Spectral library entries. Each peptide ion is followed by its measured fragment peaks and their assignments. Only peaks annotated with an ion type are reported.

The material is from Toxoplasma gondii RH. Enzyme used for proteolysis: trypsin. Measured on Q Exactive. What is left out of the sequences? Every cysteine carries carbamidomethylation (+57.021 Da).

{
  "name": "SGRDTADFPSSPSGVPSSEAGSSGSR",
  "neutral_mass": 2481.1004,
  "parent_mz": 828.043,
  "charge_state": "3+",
  "data": {"175.119": [3, "y1"], "185.093": [10, "int(PS)"], "224.103": [6, "int(PSG-H2O)"], "242.114": [7, "int(PSG)"], "254.114": [7, "int(PSS-H2O)"], "272.125": [3, "int(PSS)"], "341.182": [6, "int(PSGV)"], "511.232": [11, "y11++"], "550.260": [9, "y6"], "552.248": [2, "b11-H2O++"], "560.278": [3, "a6"], "588.276": [2, "b6"], "621.298": [12, "y7"], "703.302": [31, "b7"], "750.342": [4, "y8"], "837.374": [11, "y9"], "850.371": [27, "b8"], "924.402": [11, "y10"], "1003.455": [4, "y11-H2O"], "1004.442": [4, "y11-NH3"], "1016.444": [3, "b10-H2O"], "1021.457": [100, "y11"], "1034.463": [5, "b10"], "1093.488": [4, "a11"], "1103.478": [7, "b11-H2O"], "1121.492": [16, "b11"], "1177.542": [5, "y13"], "1264.581": [3, "y14"], "1361.636": [9, "y15"], "1362.612": [13, "b14"], "1433.676": [9, "a15"], "1461.666": [9, "b15"]}
}
Confidence: very high